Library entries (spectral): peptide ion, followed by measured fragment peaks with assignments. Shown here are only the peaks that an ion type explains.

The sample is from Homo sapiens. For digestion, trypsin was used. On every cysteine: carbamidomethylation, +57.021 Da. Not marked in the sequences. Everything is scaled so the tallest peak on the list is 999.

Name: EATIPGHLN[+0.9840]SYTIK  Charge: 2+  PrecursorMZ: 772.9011
127.087	12	int. PG-CO
129.102	72	y1-H2O+
130.087	41	y1-NH3+
136.076	92	imm Y
147.114	75	y1+
155.082	28	int. PG
173.092	34	a2+
183.076	41	b2-H2O+
187.145	42	int. TI-CO
201.087	86	b2+
215.139	16	int. TI
260.197	23	y2+
284.124	229	b3-H2O+
292.140	25	int. PGH
302.134	202	b3+
369.214	38	int. TIPG
397.206	37	b4-H2O+
405.225	36	int. IPGH
517.268	21	y9++
520.252	41	int. PGHLN[+0.9840]
611.342	86	y5+
622.345	25	y11++
726.364	155	y6+
763.888	18	precursor-H2O++
764.379	18	precursor-NH3++
839.450	94	y7+
976.507	103	y8+
1033.531	61	y9+
1112.577	92	y10-H2O+
1130.584	999	y10+
Est. probability: 0.99